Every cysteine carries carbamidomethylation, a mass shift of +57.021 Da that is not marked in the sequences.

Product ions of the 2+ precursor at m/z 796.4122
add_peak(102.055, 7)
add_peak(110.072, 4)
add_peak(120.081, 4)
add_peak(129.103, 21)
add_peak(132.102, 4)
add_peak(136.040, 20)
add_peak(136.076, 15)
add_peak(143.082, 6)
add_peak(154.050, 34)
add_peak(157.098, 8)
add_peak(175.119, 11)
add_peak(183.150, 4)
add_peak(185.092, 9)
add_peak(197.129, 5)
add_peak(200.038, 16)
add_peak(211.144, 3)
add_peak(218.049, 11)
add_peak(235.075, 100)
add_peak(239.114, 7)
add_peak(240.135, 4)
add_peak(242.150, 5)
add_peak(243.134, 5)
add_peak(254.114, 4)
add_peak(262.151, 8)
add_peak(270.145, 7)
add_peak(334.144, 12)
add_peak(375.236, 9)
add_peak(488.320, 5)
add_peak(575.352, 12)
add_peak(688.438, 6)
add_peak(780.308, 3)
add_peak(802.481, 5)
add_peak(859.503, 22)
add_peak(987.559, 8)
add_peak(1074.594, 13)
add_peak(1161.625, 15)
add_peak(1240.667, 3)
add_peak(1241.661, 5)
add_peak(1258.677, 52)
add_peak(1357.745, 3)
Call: SM(+15.99)VPSSQGNLSILSR [confident]
Elemental formula: C65H114N20O24S; Precursor error: +3.9 ppm; Intensity explained: 64%; Backbone bonds with an ion: 13 of 14; Species: Homo sapiens; Neutral mass: 1590.810 Da; Order not shown by the fragments: S1-M2
Explained peaks: 175.119 y1; 262.151 y2; 375.236 y3; 488.320 y4; 575.352 y5; 688.438 y6; 802.481 y7; 859.503 y8; 987.559 y9; 1074.594 y10; 1161.625 y11; 1258.677 y12; 1357.745 y13; 235.075 b2; 334.144 b3; 1240.667 y12-H2O; 1241.661 y12-NH3; 270.145 b3-CH4SO; 157.098 PS-CO internal; 185.092 PS internal; 197.129 VP internal

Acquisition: The specimen is from Homo sapiens. Experimental condition: clinical group: histologically normal; time: adult; material: B cells; extract: basic reversed-phase peptide fractionation; method: basic reversed-phase fractionation, LTQ Orbitrap Velos; fraction: 01. Fragmented by HCD.